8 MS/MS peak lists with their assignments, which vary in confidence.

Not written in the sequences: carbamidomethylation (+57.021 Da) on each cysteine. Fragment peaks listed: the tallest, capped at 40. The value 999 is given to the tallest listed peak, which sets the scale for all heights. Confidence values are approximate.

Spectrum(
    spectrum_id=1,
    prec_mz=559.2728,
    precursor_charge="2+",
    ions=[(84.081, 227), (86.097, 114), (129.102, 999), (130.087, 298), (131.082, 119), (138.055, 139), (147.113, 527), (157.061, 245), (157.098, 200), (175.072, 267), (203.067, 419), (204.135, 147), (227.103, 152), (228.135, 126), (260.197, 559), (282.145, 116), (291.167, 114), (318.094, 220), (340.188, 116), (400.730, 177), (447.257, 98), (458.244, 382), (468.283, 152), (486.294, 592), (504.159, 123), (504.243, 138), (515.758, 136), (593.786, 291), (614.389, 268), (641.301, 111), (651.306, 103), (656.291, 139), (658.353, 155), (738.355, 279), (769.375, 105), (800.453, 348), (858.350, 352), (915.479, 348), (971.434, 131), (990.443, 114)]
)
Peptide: SDN(deam)GEKPEIK 0.99
Mods: deamidation on N3
Intensity explained: 72%
Order taken from the database: G4-E5, P7-E8
Assigned peaks: y1-H2O (129.102), y4 (486.294), y2 (260.197), y1 (147.113), b2 (203.067), y8^2+ (458.244), b8 (858.350), y8 (915.479), y7 (800.453), y1-NH3 (130.087), y5 (614.389), a2 (175.072), Imm-K-NH3 (84.081), b3 (318.094), y7^2+ (400.730), int PE (227.103), y4-H2O (468.283), y9^2+ (515.758), b9 (971.434), b5 (504.159), int PEI (340.188), Imm-L/I (86.097)

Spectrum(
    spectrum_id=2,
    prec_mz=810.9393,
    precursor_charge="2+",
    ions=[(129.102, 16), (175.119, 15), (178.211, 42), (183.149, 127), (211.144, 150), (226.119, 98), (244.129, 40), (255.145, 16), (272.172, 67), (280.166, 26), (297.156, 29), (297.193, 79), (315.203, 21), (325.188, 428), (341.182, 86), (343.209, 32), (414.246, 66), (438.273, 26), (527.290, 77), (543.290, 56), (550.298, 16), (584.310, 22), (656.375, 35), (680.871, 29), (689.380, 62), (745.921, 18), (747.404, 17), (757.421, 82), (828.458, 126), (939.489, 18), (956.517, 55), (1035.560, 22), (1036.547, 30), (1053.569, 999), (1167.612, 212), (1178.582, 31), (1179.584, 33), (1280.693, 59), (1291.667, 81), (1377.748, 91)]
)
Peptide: (ac)-SLPLNPQATIEAAPR with an M+1 precursor 0.90
Mods: acetylation on the N-terminus
Intensity explained: 87%
Order taken from the database: none
Assigned peaks: y10 (1053.569), int PLN (325.188), y11 (1167.612), int LP (211.144), int LP-CO (183.149), y8 (828.458), int PQ (226.119), y13 (1377.748), y7 (757.421), y10^2+ (527.290), y2 (272.172), y4 (414.246), y13^2+ (689.380), y12 (1280.693), y5 (543.290), y9 (956.517), y6 (656.375), y3 (343.209), y10-NH3 (1036.547), y13-NH3^2+ (680.871), int PQA (297.156), int LPLN (438.273), y10-H2O (1035.560), y11^2+ (584.310), y9-NH3 (939.489), y14^2+ (745.921), y2-NH3 (255.145), int PLNPQ (550.298), y1 (175.119)

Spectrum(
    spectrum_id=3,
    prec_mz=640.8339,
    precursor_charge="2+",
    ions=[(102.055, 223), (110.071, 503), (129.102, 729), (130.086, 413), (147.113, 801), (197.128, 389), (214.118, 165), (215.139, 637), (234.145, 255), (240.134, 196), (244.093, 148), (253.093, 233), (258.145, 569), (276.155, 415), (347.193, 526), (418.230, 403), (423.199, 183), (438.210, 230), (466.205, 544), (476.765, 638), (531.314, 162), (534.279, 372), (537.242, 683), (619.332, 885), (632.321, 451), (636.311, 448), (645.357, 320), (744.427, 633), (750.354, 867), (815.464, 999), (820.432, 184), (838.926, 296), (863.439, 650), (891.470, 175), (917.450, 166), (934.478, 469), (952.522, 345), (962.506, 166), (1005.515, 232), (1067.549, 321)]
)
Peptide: none found

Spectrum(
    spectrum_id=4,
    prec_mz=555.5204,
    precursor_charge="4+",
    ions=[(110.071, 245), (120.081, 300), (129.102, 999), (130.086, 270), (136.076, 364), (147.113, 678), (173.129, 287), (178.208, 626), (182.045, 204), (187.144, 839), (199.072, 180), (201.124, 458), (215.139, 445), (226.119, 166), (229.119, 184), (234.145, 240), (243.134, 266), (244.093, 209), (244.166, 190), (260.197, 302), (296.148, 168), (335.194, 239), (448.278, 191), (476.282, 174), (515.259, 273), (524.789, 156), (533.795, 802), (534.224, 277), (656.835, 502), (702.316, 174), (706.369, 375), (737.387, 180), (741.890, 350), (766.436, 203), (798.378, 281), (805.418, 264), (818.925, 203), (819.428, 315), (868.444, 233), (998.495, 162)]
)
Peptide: no reliable match

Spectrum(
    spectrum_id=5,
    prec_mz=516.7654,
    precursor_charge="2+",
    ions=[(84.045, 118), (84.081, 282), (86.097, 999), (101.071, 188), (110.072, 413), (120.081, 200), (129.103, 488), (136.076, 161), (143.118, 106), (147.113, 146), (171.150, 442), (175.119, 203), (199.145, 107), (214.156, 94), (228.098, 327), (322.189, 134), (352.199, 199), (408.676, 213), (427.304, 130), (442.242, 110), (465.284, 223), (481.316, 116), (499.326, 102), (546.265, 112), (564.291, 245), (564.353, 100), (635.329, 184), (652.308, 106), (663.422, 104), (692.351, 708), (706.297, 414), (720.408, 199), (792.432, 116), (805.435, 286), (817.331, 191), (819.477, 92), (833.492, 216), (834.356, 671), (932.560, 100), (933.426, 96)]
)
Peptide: (ac)-ANLGAFQNR 0.99
Mods: acetylation on the N-terminus
Intensity explained: 37%
Order taken from the database: A1-N2, F6-N8
Assigned peaks: Imm-L/I (86.097), y6 (692.351), b2 (228.098), y7 (805.435), y4 (564.291), y1 (175.119), Imm-F (120.081), Imm-Q (101.071), y5 (635.329), Imm-Q-NH3 (84.045)

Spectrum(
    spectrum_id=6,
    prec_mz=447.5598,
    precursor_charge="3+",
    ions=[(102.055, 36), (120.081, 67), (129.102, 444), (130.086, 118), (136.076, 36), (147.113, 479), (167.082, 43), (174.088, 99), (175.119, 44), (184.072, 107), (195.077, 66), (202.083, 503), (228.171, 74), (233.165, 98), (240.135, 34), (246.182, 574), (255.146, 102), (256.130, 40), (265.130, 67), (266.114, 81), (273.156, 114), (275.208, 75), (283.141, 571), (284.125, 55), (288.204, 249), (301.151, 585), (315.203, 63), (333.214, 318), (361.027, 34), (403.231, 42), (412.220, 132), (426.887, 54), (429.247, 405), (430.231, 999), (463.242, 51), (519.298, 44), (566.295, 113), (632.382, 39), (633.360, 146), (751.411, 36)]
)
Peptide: no reliable match

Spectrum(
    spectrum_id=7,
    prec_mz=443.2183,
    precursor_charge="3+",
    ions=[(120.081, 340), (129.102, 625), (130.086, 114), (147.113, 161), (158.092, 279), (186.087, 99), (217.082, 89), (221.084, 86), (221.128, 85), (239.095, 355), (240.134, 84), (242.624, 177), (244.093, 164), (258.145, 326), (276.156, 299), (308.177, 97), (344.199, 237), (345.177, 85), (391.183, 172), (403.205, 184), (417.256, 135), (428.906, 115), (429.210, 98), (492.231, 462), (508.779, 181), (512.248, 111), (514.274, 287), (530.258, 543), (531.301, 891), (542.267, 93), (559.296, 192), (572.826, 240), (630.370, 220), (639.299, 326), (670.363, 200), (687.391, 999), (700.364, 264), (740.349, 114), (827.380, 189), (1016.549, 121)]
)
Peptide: KKEN(deam)STFTDEK 0.98
Mods: deamidation on N4
Intensity explained: 34%
Order taken from the database: E3-N4
Assigned peaks: b2^2+ (129.102), y4 (492.231), Imm-F (120.081), y2-H2O (258.145), y5 (639.299), y2 (276.156), y7 (827.380), b4-NH3^2+ (242.624), y3 (391.183), y1 (147.113), y6 (740.349), y1-NH3 (130.086), b6^2+ (345.177)

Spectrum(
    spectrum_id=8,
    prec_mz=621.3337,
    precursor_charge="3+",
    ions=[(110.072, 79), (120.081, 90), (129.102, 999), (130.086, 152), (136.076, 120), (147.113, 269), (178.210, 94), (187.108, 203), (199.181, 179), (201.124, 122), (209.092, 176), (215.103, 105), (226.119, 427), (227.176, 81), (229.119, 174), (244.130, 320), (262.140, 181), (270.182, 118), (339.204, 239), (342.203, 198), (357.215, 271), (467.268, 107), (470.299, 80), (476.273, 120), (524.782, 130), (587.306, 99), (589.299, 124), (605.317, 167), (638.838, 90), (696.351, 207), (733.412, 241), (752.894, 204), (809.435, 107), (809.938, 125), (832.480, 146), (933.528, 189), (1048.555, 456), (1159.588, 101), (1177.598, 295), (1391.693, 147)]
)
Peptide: DKLIDVEN(deam)TVKETLDK with an M+1 precursor 0.99
Mods: deamidation on N8
Intensity explained: 91%
Order taken from the database: D1-K2, T13-L14
Assigned peaks: y1-H2O (129.102), y9 (1048.555), b2-H2O (226.119), b2 (244.130), y10 (1177.598), b3 (357.215), y1 (147.113), y6 (733.412), b3-H2O (339.204), y12^2+ (696.351), y13^2+ (752.894), int DV-CO (187.108), int LID (342.203), y8 (933.528), y2 (262.140), int LI-CO (199.181), int ID (229.119), y5 (605.317), y1-NH3 (130.086), y12 (1391.693), y7 (832.480), y9^2+ (524.782), y14^2+ M+1 (809.938), y10^2+ (589.299), int TV (201.124), y4 (476.273), y8^2+ (467.268), y14^2+ (809.435), int DV (215.103), y10-H2O (1159.588), y5-H2O (587.306), y11^2+ (638.838), int LI (227.176), b4 (470.299)

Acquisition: The sample was prepared from Borreliella burgdorferi. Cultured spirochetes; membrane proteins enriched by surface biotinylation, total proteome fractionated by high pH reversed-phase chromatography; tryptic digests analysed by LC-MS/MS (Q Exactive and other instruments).